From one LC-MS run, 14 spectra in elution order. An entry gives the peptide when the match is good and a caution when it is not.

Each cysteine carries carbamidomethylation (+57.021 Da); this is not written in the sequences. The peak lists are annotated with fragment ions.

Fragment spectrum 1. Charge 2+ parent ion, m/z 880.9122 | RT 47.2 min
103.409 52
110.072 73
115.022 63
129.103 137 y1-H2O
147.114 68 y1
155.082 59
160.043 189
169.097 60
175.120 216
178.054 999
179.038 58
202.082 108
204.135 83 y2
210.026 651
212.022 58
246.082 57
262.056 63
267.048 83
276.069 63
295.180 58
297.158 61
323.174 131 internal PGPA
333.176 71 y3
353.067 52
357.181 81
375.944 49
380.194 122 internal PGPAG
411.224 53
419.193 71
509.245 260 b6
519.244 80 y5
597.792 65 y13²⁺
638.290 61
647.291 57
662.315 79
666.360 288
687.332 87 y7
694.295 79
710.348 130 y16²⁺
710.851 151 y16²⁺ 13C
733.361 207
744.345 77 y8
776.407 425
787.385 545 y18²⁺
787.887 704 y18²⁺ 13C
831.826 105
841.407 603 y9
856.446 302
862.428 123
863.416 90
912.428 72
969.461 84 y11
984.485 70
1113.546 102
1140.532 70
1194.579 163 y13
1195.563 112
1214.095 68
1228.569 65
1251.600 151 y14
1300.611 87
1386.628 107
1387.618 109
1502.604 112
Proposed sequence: GEPGPAGPQGAPGPAGEEGK with an M+1 precursor
Estimated probability: 0.99
Modifications: none
Taxon: Homo sapiens

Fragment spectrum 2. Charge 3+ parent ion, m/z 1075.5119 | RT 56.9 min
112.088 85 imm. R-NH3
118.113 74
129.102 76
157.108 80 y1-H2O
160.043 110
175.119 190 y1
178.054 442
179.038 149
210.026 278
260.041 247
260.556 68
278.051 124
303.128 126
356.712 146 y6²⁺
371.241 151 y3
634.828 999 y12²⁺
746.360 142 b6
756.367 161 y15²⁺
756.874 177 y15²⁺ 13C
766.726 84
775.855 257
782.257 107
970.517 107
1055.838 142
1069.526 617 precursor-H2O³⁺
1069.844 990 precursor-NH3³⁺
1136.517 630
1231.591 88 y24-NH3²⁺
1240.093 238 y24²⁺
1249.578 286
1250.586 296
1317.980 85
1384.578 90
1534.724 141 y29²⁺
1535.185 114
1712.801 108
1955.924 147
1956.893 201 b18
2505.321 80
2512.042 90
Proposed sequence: RPQYSNPPVQ(+0.98)GEVMEGADNQGAGEQGRPVR
Estimated probability: 0.30
Not ruled out: RPQYSNPPVQGEVMEGADNQGAGEQGRPVR with an M+1 precursor, 0.20

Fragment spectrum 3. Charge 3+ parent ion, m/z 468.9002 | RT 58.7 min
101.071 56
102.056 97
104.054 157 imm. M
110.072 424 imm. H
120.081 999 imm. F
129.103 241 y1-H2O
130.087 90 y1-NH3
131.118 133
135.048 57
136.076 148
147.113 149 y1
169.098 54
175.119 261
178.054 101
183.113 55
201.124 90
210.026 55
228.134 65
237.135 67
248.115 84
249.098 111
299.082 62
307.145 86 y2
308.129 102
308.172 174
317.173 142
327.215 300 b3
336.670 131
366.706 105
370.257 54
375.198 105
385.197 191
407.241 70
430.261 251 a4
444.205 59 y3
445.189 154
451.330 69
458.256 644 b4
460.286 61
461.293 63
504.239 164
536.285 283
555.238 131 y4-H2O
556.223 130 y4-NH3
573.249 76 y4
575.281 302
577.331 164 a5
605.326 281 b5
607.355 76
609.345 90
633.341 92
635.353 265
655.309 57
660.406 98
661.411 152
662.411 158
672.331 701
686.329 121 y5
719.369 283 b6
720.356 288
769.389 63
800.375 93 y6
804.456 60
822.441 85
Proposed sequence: RLGMFNIQ(+0.98)HCK
Estimated probability: 0.85
Modifications: deamidation on Q8
Error: -1.0 ppm
Taxon: Homo sapiens

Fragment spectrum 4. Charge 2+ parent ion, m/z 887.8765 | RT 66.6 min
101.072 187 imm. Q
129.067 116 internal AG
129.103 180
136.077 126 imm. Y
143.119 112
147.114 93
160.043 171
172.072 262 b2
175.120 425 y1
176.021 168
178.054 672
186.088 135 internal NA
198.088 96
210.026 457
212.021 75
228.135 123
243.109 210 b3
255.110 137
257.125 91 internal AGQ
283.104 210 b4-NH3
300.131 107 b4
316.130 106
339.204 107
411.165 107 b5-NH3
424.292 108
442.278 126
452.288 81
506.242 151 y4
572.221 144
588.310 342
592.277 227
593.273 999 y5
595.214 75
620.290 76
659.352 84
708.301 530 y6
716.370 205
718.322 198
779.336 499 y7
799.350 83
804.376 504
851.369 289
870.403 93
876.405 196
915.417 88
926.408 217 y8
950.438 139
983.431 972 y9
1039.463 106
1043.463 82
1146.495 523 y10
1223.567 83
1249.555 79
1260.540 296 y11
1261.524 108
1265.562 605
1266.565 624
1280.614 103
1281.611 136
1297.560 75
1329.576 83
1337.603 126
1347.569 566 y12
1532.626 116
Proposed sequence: GNAGQSNYGFAN(+0.98)SAMER
Estimated probability: 0.99
Modifications: deamidation on N12
Error: +0.4 ppm
Taxon: Homo sapiens

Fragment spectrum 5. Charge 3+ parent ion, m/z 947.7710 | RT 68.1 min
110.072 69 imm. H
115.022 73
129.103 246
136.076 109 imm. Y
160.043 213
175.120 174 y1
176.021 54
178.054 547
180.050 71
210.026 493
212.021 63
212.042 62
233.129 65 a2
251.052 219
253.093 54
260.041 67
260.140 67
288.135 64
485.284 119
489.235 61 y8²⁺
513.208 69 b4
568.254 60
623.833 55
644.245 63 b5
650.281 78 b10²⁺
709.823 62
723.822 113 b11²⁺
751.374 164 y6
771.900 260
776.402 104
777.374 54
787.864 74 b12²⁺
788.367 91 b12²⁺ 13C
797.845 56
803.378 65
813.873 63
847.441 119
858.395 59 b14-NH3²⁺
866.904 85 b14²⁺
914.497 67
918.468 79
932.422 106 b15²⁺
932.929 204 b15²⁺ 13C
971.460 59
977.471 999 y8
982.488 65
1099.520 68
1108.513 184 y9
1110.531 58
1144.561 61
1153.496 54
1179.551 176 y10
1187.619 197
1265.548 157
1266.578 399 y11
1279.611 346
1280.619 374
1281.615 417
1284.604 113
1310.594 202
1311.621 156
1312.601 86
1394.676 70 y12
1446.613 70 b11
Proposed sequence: YPDHMKQHDFFKSAMPEGYVQER with an M+1 precursor
Estimated probability: 0.90
Modifications: none
Taxon: Aequorea victoria

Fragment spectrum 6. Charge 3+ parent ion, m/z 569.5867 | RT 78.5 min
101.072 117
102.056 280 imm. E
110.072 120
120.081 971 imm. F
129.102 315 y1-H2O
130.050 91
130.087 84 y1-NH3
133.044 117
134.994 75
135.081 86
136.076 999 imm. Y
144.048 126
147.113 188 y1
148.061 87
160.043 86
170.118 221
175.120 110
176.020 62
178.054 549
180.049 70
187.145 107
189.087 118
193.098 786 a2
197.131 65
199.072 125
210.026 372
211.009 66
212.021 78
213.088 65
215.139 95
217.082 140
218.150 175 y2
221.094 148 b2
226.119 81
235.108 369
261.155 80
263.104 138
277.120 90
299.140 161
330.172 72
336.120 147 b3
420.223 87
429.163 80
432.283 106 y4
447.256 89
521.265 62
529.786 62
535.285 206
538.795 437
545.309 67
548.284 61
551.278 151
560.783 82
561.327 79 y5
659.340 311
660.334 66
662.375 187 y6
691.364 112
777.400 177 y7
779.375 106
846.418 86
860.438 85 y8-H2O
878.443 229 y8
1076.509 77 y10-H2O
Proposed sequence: GYDFESETDTETIAK with an M+1 precursor
Estimated probability: 0.99
Modifications: none
Taxon: Homo sapiens

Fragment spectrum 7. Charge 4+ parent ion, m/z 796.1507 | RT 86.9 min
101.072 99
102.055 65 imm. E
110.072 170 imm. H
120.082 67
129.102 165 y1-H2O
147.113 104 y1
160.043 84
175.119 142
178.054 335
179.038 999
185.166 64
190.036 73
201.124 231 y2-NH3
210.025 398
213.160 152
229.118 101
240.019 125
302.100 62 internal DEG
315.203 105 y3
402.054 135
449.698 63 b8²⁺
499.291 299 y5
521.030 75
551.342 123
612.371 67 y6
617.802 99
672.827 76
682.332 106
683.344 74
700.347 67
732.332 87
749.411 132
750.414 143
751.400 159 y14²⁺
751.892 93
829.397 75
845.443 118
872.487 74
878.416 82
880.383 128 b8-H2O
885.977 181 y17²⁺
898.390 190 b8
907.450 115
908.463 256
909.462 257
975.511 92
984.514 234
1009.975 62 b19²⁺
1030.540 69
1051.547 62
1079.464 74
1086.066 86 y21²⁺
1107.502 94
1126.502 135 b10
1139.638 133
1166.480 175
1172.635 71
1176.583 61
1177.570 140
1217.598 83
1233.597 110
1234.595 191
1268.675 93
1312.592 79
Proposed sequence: RPTPN(+0.98)DDTLDEGVGLVHSNIATEHIPSPAK
Estimated probability: 0.80

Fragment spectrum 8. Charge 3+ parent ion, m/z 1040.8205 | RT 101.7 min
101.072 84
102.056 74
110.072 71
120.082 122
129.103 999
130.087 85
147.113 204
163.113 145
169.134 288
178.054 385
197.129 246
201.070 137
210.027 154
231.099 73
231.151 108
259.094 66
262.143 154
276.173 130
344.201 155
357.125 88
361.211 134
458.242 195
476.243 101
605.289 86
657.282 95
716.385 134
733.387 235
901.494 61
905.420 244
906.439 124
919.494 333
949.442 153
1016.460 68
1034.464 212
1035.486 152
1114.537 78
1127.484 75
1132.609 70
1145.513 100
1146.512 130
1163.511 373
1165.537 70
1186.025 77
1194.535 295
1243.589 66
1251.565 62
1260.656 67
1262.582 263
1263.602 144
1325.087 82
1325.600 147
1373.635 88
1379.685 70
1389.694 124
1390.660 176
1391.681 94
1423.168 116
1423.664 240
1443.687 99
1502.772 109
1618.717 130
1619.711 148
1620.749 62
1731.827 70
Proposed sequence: unknown

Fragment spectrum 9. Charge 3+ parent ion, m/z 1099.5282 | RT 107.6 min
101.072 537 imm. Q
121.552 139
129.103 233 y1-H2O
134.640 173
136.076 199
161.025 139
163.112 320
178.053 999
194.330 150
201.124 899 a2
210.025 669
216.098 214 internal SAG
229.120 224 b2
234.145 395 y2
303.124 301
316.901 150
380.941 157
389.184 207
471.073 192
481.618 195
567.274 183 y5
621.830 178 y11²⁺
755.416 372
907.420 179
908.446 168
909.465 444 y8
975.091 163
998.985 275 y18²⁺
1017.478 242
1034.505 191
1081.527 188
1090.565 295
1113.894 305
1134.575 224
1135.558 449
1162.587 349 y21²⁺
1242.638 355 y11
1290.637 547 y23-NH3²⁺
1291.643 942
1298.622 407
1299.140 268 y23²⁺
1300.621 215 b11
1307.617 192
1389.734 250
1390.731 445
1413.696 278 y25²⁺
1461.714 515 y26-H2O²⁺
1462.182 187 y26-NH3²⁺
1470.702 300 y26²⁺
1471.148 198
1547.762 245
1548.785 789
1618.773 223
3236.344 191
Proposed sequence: DIQNTQCLLN(+0.98)VEHLSAGCPHVTLQFADSK
Estimated probability: 0.65
Not ruled out: DIQN(+0.98)TQCLLNVEHLSAGCPHVTLQFADSK, 0.15; DIQNTQ(+0.98)CLLNVEHLSAGCPHVTLQFADSK, 0.05
Taxon: Homo sapiens

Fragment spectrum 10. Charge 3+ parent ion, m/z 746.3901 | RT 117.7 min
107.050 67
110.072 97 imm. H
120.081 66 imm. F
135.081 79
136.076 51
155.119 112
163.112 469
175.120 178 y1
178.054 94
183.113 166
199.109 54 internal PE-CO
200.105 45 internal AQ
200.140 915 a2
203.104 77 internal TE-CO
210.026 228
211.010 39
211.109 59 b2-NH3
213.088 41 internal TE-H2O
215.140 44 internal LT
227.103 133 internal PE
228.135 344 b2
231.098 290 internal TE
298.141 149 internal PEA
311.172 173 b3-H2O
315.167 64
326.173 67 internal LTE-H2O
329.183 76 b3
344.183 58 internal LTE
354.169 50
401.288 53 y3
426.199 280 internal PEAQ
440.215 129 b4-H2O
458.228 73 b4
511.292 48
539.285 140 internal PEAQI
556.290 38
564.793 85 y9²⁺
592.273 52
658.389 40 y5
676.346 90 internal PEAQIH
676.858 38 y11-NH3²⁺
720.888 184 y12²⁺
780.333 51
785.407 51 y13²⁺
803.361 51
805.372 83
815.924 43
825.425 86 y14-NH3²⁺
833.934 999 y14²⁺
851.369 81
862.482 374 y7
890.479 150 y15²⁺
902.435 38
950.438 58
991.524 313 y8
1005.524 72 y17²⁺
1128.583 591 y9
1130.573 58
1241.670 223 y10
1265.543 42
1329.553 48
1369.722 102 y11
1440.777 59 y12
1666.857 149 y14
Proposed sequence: NLTEIPEAQIHEGFQELLR
Estimated probability: 0.99
Modifications: none
Error: -0.1 ppm
Taxon: Homo sapiens

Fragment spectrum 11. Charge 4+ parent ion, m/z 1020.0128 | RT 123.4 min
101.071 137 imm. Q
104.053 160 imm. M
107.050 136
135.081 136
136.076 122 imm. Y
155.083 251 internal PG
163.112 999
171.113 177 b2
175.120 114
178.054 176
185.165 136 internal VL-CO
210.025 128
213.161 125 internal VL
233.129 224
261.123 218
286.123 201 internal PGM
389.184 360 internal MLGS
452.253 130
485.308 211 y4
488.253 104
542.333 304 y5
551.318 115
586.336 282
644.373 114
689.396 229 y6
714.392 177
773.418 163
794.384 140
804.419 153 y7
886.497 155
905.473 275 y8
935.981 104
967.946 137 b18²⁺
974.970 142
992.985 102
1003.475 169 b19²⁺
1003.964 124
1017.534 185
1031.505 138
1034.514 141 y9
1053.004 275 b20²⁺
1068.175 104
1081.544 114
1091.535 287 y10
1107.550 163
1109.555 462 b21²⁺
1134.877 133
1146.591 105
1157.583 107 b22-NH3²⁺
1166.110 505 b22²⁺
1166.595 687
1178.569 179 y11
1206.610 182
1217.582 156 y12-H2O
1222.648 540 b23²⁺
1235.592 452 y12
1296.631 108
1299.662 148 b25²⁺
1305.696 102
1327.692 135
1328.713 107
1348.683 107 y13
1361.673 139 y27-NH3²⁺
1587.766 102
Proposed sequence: VAVN(+0.98)GVQLHYQQTGEGDHAVLLLPGMLGSGETDFGPQLK
Estimated probability: 0.65

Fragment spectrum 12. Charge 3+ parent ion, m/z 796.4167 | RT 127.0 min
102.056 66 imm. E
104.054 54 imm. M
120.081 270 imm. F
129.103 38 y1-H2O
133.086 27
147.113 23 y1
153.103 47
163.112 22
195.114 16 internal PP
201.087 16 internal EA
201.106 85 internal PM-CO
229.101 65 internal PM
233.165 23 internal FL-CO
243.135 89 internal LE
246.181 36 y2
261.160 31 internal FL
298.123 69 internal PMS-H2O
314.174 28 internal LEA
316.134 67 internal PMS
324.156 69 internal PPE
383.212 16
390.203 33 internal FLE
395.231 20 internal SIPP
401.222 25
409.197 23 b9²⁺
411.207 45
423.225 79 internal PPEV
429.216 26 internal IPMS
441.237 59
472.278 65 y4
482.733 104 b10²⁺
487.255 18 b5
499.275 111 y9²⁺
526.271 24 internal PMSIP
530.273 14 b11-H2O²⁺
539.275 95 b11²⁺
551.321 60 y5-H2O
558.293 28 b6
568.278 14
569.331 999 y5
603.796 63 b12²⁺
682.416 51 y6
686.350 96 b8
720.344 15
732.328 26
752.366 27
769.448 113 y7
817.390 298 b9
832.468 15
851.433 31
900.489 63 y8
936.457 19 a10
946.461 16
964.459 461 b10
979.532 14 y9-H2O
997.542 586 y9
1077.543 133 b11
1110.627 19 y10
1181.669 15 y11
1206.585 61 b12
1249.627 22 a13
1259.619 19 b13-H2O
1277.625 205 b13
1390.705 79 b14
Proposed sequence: KGTEAAGAMFLEAIPMSIPPEVK
Estimated probability: 0.99
Modifications: none
Error: +0.3 ppm
Taxon: Homo sapiens

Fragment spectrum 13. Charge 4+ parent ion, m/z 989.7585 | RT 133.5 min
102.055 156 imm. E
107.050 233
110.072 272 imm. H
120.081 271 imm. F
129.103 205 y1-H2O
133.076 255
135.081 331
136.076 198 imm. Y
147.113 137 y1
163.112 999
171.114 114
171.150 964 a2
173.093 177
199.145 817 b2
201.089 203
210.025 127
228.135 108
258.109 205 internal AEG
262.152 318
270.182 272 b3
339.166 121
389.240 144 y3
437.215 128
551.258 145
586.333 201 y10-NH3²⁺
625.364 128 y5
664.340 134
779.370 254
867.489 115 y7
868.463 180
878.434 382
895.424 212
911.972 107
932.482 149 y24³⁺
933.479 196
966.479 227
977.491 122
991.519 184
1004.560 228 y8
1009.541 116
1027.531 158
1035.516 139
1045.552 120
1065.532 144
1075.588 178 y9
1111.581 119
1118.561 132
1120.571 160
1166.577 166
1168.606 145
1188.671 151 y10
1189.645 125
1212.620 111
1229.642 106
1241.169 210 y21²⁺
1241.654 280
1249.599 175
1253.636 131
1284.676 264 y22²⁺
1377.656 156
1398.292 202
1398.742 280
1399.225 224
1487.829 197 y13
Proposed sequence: VVAEGFDSANGINISPDDKYIYVADILAHEIHVLEK with an M+1 precursor
Estimated probability: 0.50
Not ruled out: VVAEGFDSAN(+0.98)GINISPDDKYIYVADILAHEIHVLEK, 0.25; VVAEGFDSANGIN(+0.98)ISPDDKYIYVADILAHEIHVLEK, 0.10
Taxon: Homo sapiens

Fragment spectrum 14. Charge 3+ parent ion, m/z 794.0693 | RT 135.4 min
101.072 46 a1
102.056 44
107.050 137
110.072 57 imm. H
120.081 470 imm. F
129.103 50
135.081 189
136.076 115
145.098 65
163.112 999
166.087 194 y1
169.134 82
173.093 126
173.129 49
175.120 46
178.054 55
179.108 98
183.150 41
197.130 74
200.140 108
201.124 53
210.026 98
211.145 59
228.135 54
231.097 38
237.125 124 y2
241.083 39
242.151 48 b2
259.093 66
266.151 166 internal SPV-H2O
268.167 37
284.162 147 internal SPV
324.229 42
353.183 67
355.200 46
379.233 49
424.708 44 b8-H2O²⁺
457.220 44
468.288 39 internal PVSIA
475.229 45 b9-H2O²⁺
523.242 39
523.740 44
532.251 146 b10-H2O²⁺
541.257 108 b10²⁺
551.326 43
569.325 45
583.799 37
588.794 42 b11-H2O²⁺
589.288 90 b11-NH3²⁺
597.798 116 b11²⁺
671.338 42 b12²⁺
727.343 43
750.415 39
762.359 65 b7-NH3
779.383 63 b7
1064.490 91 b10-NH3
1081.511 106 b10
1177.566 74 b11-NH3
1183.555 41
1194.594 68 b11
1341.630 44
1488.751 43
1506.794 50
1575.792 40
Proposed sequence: QLAHQSNSTNIFFSPVSIATAF
Estimated probability: 0.90
Modifications: none
Error: +0.1 ppm
Taxon: Homo sapiens

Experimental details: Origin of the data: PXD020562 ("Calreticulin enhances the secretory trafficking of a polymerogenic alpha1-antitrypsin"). Biological source: Homo sapiens. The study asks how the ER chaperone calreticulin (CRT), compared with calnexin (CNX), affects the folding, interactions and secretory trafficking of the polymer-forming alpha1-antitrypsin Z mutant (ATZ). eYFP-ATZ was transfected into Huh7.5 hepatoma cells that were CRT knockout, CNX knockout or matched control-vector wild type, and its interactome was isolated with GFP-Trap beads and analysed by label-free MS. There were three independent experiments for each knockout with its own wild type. Sample details: strain: Huh7.5; material: hepatoma cells; treatment: transfected with eYFP-ATZ; extract: GFP-Trap pull-down of eYFP-ATZ. Digestion enzyme: trypsin. Method used for fragmentation: HCD.